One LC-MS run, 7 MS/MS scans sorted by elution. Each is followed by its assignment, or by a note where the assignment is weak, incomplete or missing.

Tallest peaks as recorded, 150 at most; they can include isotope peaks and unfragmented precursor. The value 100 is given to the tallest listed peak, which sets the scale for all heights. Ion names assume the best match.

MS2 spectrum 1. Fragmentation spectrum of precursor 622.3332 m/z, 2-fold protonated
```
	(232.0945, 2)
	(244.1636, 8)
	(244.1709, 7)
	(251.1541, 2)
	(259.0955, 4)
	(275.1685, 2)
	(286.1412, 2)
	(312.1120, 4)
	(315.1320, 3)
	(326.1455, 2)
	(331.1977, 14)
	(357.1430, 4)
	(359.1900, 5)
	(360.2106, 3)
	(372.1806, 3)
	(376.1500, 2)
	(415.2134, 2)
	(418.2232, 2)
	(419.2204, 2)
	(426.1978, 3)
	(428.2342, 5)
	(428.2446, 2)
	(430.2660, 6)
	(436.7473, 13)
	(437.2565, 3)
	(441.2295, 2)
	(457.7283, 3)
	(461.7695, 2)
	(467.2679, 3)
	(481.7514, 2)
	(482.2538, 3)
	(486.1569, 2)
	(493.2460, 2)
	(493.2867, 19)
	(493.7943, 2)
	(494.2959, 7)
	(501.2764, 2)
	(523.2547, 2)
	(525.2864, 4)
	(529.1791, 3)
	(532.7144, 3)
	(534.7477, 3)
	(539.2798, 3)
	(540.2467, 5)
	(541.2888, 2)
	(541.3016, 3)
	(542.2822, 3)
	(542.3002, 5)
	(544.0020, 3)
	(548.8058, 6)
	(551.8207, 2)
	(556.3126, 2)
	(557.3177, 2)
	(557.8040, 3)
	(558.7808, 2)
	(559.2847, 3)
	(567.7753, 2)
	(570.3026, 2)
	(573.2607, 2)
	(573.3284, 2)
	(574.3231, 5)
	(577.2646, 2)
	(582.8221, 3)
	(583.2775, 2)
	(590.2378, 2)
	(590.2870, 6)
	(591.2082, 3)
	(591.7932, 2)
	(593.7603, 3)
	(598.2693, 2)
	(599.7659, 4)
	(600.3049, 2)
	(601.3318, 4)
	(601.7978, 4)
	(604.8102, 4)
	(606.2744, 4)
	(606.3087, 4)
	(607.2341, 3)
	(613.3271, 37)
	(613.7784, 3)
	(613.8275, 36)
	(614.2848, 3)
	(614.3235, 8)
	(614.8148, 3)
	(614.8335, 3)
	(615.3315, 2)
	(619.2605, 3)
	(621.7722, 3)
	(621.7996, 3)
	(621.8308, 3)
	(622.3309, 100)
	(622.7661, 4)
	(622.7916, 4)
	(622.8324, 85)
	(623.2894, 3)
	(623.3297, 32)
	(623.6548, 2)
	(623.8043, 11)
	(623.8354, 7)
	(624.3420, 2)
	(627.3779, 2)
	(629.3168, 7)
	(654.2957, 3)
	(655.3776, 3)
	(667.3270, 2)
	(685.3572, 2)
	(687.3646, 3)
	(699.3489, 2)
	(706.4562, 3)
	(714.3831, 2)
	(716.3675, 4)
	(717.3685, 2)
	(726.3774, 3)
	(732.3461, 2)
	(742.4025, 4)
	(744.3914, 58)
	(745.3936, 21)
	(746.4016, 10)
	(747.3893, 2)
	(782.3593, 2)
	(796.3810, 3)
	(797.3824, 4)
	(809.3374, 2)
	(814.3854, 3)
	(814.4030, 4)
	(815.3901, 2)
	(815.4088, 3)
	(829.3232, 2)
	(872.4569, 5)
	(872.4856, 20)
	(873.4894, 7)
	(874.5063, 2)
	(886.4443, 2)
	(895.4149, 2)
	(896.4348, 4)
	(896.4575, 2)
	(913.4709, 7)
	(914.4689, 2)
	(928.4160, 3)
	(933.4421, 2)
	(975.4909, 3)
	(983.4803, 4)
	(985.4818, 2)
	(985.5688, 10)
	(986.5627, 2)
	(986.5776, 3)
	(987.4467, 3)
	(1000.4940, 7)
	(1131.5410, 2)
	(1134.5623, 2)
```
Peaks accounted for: no assignments
Match: no reliable match

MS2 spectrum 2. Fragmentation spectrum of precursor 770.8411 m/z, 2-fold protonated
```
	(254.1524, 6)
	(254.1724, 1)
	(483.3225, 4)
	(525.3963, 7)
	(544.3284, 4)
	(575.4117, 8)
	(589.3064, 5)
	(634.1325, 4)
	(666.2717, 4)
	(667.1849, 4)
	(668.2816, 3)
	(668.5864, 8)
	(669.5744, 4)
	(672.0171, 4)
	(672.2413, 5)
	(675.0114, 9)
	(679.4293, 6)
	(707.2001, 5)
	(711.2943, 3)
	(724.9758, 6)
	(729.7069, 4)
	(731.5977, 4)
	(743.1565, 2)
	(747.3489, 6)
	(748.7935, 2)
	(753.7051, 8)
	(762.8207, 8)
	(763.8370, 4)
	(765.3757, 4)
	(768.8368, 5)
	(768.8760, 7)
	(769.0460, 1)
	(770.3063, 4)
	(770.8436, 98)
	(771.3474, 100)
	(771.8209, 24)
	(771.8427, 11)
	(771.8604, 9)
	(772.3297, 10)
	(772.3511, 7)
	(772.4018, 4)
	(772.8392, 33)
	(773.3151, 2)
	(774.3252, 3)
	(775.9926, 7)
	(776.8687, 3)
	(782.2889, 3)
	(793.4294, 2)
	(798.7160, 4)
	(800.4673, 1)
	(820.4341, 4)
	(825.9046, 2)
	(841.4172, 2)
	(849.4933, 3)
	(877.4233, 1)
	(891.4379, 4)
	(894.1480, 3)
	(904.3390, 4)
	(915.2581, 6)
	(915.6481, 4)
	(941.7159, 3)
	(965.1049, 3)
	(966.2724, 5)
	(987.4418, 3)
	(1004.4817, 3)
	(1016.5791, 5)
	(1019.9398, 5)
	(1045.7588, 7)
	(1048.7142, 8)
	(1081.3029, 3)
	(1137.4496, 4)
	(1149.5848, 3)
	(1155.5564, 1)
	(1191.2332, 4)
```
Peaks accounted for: no assignments
Match: no reliable match

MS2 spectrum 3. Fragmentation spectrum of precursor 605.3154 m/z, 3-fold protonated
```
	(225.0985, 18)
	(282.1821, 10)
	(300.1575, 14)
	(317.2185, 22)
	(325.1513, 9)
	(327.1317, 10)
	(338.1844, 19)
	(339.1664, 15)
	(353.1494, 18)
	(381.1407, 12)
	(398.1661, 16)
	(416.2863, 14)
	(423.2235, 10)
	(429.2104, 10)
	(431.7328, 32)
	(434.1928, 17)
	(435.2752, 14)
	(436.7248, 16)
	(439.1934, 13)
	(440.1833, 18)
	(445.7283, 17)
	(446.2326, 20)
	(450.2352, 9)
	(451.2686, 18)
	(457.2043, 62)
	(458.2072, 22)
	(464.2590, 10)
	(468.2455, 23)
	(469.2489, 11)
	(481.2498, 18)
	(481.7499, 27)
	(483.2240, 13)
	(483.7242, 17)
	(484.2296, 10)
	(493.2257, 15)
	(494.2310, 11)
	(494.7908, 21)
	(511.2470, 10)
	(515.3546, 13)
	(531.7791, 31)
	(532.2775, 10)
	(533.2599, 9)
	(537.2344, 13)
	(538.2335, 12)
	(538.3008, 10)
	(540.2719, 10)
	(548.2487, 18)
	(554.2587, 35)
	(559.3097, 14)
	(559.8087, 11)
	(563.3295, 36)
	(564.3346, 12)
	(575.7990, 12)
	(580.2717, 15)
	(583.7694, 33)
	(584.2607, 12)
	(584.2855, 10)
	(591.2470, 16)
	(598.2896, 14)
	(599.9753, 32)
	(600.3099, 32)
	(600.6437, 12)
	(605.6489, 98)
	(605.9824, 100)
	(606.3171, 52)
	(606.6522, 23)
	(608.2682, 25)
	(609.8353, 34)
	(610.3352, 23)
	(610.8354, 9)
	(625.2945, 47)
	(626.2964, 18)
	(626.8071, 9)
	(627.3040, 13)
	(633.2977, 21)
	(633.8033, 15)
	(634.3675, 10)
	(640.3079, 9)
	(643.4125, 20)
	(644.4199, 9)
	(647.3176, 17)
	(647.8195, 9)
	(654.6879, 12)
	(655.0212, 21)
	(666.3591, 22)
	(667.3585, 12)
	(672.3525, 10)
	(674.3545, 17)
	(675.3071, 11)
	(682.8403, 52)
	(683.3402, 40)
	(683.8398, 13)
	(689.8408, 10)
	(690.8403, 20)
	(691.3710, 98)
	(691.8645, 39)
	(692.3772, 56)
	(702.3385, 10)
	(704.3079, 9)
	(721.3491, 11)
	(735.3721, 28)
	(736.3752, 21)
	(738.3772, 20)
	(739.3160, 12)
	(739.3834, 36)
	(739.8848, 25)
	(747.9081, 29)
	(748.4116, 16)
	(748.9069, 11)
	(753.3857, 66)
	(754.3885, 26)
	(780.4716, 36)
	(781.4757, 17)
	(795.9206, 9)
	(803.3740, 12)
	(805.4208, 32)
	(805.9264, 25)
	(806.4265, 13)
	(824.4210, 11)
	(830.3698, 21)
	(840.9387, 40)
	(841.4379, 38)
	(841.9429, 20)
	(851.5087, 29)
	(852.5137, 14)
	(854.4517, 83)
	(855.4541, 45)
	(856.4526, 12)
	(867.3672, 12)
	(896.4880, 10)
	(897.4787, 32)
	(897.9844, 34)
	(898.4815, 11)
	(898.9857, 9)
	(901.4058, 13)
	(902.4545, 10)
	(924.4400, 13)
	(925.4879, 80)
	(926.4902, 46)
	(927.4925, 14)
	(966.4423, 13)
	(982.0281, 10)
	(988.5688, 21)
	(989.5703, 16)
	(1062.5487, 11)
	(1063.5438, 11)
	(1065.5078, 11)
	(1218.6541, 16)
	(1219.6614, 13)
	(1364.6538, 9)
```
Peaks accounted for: no assignments
Match: none found
Part of the spectrum fits: NIDNPALADIYTEHAHQVVVAK, 4+, precursor 605.32. Ions: y3 at 317.2185, y4 at 416.2863, b4 at 457.2043, y5 at 515.3546, b5 at 554.2587, b6 at 625.2945, y6 at 643.4125, b7 at 738.3772, y7 at 780.4716, y8 at 851.5087, b9 at 924.4400, y9 at 988.5688, y11 at 1218.6541

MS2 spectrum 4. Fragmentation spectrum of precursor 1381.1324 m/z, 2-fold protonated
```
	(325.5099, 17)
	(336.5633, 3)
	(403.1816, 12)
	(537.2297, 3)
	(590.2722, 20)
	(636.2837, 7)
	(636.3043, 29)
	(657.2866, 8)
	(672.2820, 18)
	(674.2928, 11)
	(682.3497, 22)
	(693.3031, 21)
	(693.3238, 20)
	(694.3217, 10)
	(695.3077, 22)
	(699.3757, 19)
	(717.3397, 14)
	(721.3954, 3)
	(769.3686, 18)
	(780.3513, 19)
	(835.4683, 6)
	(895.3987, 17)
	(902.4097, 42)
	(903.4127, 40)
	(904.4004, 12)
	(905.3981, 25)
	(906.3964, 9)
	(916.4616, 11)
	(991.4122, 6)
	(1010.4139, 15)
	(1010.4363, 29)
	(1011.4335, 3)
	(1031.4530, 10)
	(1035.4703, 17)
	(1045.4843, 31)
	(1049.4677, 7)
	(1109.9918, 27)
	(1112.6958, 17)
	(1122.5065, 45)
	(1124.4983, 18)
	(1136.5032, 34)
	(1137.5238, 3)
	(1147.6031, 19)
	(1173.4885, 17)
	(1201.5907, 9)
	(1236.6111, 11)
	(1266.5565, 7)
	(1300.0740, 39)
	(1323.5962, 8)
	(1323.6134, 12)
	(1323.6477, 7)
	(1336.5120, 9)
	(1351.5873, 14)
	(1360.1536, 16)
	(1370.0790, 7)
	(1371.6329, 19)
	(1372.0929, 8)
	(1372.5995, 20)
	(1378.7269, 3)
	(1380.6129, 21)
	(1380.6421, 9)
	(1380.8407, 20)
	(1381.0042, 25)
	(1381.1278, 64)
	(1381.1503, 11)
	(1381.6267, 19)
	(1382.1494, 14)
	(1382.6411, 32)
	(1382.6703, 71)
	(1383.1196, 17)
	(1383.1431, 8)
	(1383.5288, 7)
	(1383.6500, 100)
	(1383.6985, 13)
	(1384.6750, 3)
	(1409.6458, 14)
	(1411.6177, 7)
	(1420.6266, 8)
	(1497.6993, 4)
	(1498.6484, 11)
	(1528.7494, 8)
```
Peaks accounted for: no assignments
Match: no peptide assigned

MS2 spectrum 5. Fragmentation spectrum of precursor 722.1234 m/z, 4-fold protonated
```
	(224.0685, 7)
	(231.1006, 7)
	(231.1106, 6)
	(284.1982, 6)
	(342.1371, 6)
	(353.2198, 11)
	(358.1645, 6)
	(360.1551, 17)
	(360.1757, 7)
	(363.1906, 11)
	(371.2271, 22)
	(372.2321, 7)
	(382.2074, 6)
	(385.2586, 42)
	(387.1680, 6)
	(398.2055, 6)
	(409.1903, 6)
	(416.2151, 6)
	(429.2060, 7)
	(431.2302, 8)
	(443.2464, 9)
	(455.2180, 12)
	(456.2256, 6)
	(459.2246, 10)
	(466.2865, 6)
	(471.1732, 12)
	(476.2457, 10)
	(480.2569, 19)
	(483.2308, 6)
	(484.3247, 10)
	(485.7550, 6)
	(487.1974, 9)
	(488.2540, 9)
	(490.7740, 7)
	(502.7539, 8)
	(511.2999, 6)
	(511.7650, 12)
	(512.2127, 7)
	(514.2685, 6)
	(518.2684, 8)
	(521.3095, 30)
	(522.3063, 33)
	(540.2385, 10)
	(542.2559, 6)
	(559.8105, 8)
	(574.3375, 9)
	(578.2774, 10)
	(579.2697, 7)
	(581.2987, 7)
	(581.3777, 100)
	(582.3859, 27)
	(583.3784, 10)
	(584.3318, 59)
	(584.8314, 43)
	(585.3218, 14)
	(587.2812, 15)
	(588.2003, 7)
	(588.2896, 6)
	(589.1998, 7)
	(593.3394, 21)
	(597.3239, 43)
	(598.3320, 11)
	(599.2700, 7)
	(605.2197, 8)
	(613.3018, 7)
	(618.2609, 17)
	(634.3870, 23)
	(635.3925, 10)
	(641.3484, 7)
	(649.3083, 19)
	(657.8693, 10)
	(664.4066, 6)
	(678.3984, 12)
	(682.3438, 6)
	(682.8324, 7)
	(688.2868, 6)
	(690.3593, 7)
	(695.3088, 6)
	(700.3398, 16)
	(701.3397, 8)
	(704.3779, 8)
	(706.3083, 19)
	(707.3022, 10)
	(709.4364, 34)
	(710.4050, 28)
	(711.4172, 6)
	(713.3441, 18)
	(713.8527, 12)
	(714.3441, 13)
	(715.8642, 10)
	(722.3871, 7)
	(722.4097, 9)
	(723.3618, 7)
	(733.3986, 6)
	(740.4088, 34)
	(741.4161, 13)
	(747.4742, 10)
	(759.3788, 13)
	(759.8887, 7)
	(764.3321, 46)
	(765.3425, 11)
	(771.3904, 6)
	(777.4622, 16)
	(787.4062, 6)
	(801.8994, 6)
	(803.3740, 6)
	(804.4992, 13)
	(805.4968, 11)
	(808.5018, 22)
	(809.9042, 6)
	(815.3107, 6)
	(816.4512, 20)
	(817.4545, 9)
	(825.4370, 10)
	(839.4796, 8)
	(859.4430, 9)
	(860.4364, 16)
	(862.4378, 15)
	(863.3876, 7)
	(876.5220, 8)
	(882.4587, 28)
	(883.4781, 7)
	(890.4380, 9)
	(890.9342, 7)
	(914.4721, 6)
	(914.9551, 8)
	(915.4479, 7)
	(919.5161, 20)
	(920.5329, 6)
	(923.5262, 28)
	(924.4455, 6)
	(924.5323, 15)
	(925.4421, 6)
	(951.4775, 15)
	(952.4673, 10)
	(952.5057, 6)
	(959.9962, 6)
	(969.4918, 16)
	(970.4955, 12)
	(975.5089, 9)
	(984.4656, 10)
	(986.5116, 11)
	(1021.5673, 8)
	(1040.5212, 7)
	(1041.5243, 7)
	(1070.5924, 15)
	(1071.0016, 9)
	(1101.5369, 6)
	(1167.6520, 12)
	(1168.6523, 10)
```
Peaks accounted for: y4 at 521.3095, y5 at 634.3870, y6 at 747.4742, y7 at 804.4992, b3 at 371.2271, b5 at 597.3239, b6 at 710.4050, b7 at 825.4370, b8 at 882.4587, b9 at 969.4918, b10 at 1040.5212, b21(3+) at 713.3441, y17-NH3(2+) at 914.4721, b3-H2O at 353.2198, b9-H2O at 951.4775, b9-NH3 at 952.4673, b9-H2O(2+) at 476.2457, b10-H2O(2+) at 511.7650, b18-H2O(2+) at 924.4455, internal-GLI at 284.1982, internal-QVTS at 416.2151, internal-PELDGS at 599.2700, b3+i at 372.2321, b5+i at 598.3320, y5+i at 635.3925, y7+i at 805.4968, b9+i at 970.4955, b10+i at 1041.5243
Match: KIEPELDGSAQVTSHDASTNGLINFIK via the M+1 peak 0.90

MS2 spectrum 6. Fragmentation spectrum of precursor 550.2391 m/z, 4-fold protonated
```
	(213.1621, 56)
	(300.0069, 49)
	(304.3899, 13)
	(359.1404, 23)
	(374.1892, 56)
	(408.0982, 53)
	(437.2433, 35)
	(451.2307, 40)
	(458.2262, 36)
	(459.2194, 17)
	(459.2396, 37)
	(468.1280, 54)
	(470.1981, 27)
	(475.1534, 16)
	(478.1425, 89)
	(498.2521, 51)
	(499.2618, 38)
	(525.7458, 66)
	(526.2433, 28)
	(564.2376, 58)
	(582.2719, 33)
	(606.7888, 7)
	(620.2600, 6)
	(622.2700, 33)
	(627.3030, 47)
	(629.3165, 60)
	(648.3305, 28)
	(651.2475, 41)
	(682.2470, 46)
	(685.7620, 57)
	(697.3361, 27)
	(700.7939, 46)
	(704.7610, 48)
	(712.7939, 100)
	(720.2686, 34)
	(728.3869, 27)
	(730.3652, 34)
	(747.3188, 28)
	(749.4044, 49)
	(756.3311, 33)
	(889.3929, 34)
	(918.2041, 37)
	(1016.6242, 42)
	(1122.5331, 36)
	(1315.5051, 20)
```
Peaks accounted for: no assignments
Match: unidentified

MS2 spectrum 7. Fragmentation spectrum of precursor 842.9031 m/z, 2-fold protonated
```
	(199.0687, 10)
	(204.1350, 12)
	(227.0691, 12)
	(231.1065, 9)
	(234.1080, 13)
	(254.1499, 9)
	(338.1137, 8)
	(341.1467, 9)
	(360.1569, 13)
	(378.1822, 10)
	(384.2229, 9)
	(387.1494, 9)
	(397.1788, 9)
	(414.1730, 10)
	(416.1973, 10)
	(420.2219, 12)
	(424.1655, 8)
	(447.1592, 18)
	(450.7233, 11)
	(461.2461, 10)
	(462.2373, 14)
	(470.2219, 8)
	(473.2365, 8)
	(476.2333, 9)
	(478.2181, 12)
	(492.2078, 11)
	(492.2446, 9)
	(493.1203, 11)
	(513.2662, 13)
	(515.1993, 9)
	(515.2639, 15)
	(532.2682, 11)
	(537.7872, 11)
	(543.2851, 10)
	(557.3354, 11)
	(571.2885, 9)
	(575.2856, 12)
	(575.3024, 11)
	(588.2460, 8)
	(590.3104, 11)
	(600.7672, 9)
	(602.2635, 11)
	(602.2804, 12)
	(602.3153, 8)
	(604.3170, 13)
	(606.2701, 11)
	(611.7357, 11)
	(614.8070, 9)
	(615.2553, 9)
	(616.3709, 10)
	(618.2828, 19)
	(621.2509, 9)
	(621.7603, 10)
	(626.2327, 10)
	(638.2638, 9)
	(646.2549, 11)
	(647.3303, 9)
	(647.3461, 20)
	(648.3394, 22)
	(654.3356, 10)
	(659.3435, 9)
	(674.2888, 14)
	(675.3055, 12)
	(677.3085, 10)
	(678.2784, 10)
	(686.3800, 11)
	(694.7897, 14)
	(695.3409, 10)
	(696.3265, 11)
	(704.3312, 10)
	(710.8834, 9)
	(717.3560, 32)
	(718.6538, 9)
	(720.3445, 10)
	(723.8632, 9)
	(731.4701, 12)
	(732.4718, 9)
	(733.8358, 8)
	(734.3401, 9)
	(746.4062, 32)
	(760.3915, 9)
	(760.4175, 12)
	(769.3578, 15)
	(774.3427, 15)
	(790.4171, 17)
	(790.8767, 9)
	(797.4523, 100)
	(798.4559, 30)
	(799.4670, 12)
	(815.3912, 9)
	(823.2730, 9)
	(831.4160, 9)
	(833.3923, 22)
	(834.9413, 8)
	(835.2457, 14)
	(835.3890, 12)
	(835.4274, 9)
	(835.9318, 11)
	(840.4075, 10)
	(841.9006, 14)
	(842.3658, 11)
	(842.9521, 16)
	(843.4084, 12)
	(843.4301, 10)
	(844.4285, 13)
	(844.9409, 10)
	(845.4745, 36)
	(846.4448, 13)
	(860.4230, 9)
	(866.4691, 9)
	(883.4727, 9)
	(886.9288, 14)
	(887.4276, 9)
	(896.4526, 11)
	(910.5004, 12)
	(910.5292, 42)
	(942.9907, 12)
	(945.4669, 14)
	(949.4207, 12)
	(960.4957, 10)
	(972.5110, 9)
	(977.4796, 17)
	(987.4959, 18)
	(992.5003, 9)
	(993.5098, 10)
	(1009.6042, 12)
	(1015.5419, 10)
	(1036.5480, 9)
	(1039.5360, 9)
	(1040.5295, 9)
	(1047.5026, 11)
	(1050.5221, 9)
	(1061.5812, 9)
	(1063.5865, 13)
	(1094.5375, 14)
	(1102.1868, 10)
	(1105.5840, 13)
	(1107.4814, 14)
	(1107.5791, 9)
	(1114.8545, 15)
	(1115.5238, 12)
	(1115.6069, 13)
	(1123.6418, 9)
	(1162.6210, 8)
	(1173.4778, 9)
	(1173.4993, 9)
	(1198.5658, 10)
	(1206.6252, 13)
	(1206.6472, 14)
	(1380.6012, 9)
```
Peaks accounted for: no assignments
Match: not identified

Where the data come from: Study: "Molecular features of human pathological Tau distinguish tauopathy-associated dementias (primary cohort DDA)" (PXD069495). The sample was prepared from Homo sapiens. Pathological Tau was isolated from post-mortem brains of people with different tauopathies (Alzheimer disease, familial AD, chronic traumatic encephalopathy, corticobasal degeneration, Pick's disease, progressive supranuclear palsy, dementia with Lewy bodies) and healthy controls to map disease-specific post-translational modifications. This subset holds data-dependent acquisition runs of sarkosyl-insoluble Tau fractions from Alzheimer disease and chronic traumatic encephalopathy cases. Cortex homogenised, sarkosyl-insoluble fraction isolated by ultracentrifugation, FASP trypsin digestion with acrylamide alkylation, C18 desalting; nanoElute C18 90 min gradient on timsTOF Pro in DDA-PASEF mode. Experimental condition: material: cerebral cortex; clinical group: Alzheimer disease; extract: sarkosyl-insoluble fraction. The sample was digested using trypsin. Instrument used: timsTOF Pro.